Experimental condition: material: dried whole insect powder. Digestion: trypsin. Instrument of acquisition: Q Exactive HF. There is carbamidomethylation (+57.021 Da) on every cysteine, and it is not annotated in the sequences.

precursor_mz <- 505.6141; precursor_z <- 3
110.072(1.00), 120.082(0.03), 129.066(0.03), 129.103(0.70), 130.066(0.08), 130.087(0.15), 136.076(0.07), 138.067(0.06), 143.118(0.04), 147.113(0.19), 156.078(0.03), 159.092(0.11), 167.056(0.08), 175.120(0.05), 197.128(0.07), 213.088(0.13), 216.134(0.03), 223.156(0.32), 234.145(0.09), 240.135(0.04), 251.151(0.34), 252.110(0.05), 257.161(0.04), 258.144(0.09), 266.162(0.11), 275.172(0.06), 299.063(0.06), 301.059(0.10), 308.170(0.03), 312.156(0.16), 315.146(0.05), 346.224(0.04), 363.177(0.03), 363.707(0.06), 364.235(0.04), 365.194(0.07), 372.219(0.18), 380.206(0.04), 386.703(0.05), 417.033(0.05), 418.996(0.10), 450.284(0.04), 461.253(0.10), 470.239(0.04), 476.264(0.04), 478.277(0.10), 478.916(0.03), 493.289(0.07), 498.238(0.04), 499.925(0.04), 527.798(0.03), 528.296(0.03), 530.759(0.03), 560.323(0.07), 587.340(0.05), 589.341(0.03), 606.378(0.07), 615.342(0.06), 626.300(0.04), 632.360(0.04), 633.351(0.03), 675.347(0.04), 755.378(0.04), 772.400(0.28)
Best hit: HLINHKPDVWQK [near certain]
Molecular formula: C70H107N21O17; Calculated mass: 1513.8154 Da; Precursor mass error: +3.4 ppm; Bond coverage: 10 of 11; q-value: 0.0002
Fragment ions:
110.072(1.00) Imm-H, 120.082(0.03) none, 129.066(0.03) none, 129.103(0.70) y1-H2O, 130.066(0.08) none, 130.087(0.15) y1-NH3, 136.076(0.07) none, 138.067(0.06) none, 143.118(0.04) none, 147.113(0.19) y1, 156.078(0.03) none, 159.092(0.11) Imm-W, 167.056(0.08) none, 175.120(0.05) none, 197.128(0.07) none, 213.088(0.13) int PD, 216.134(0.03) none, 223.156(0.32) a2, 234.145(0.09) none, 240.135(0.04) none, 251.151(0.34) b2, 252.110(0.05) int NH, 257.161(0.04) y2-H2O, 258.144(0.09) y2-NH3, 266.162(0.11) int HK, 275.172(0.06) y2, 299.063(0.06) none, 301.059(0.10) none, 308.170(0.03) b5++, 312.156(0.16) int PDV, 315.146(0.05) int WQ, 346.224(0.04) b3-H2O, 363.177(0.03) none, 363.707(0.06) b6-NH3++, 364.235(0.04) b3, 365.194(0.07) int INH, 372.219(0.18) b6++, 380.206(0.04) int NHK, 386.703(0.05) y6++, 417.033(0.05) none, 418.996(0.10) none, 450.284(0.04) a4, 461.253(0.10) y3, 470.239(0.04) none, 476.264(0.04) none, 478.277(0.10) b4, 478.916(0.03) none, 493.289(0.07) int INHK, 498.238(0.04) int PDVW, 499.925(0.04) none, 527.798(0.03) b9++, 528.296(0.03) b9++ 13C, 530.759(0.03) none, 560.323(0.07) y4, 587.340(0.05) a5, 589.341(0.03) none, 606.378(0.07) none, 615.342(0.06) b5, 626.300(0.04) none, 632.360(0.04) none, 633.351(0.03) none, 675.347(0.04) y5, 755.378(0.04) y6-NH3, 772.400(0.28) y6